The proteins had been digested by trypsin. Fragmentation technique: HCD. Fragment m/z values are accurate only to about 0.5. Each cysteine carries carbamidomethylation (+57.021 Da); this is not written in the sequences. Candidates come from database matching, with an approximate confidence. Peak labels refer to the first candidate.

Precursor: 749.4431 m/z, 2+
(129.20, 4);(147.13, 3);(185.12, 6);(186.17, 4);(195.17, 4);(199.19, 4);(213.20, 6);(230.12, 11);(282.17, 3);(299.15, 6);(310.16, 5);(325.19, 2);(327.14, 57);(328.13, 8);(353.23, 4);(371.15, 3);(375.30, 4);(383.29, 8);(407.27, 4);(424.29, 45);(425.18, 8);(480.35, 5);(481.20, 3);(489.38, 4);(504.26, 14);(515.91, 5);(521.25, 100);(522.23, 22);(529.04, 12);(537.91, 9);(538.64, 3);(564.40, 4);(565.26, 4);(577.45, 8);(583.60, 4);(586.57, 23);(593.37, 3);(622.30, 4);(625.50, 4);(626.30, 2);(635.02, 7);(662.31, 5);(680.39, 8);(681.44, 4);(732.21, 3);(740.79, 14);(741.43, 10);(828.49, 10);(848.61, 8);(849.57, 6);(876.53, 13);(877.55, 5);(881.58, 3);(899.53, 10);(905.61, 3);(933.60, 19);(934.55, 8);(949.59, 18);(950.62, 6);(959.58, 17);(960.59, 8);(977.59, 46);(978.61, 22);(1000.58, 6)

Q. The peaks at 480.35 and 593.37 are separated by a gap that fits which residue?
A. The residue matching the gap of 113.02 is leucine or isoleucine (L/I), residue mass 113.08.

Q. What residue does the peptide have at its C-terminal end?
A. Asparagine, written N.

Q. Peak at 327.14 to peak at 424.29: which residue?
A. The two peaks differ by 97.15; this matches proline (P), residue mass 97.05.

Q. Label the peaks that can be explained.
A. {"230.12": "y2", "327.14": "y3", "424.29": "y4", "521.25": "y5", "622.30": "y6", "383.29": "b3", "480.35": "b4", "593.37": "b5", "680.39": "b6", "876.53": "b8", "977.59": "b9", "537.91": "b10++", "586.57": "b11++", "310.16": "y3-NH3", "407.27": "y4-NH3", "504.26": "y5-NH3", "1000.58": "y10-H2O", "959.58": "b9-H2O", "199.19": "a2", "949.59": "a9", "741.43": "precursor-NH3++", "425.18": "y4 13C", "522.23": "y5 13C", "681.44": "b6 13C", "877.55": "b8 13C", "978.61": "b9 13C"}

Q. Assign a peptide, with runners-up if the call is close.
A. LLRPLSPVTPPPPN, 0.99

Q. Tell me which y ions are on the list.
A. y2, y3, y4, y5 and y6.

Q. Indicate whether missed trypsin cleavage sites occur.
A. No, none.

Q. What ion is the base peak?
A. The signal at m/z 521.25 is annotated y5: the last 5 residues (PPPPN), charge 1+.